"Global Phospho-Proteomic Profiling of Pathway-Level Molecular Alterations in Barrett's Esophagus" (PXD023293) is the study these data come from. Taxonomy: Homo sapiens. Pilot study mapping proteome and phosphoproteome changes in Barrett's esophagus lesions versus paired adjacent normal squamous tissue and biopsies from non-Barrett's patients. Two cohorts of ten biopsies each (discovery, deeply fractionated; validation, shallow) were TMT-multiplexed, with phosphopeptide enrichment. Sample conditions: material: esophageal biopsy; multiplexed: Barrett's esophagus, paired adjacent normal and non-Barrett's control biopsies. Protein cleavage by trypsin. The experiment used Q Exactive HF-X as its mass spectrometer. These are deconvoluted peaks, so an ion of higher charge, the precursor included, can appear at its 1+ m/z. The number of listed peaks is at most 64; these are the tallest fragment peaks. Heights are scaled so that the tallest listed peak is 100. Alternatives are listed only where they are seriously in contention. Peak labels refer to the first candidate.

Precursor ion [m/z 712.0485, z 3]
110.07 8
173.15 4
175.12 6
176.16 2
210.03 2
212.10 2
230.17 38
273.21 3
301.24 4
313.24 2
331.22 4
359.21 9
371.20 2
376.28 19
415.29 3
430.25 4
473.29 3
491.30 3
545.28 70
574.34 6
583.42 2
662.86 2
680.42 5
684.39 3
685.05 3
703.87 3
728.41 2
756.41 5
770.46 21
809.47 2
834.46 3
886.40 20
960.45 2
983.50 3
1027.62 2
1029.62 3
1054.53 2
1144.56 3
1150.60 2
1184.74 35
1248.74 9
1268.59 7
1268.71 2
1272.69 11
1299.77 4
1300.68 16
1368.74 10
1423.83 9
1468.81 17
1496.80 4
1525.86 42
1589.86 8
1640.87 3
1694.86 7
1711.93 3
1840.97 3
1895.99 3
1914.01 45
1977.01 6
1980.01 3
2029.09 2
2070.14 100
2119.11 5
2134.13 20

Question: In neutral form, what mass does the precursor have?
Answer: 2133.124 Da [(m/z − 1.00728) × 3].

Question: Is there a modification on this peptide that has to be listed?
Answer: Yes. What should be reported: a TMT 6/10/11-plex tag on the N-terminus, a TMT 6/10/11-plex tag on K8, oxidation on M11 and a TMT 6/10/11-plex tag on K13.

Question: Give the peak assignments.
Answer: 376.28: y(1) +K[TMT6plex]; 491.30: y(2) +D; 834.46: y(5) +PVM[Oxidation]; 1248.74: y(7) +GK[TMT6plex]; 1589.86: y(10) +PED; 359.21: b(1) +[TMT6plex]-E; 430.25: b(2) +A; 545.28: b(3) +D; 886.40: b(6) +PED; 1300.68: b(8) +GK[TMT6plex]; 1496.80: b(10) +PV; 473.29: y(2)-H2O; 574.34: y(3)-CH4SO; 770.46: y(5)-CH4SO; 1184.74: y(7)-CH4SO; 1299.77: y(8)-CH4SO; 1525.86: y(10)-CH4SO; 1711.93: y(12)-CH4SO; 1694.86: b(12)-CH4SO; 331.22: a(1); 1272.69: a(8); 1468.81: a(10); 2134.13: prec; 756.41: internal-PEDGK[TMT6plex]; 230.17: whole tag

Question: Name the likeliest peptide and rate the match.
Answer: [TMT6plex]-EADPEDGK[TMT6plex]PVM[Oxidation]DK[TMT6plex]
Probability: 0.99

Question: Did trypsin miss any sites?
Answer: No, none.

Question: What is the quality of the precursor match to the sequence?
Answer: +0.2 ppm, based on a calculated m/z of 712.0484.

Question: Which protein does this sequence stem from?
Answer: Calpastatin (CAST, P20810), residues 445 to 457.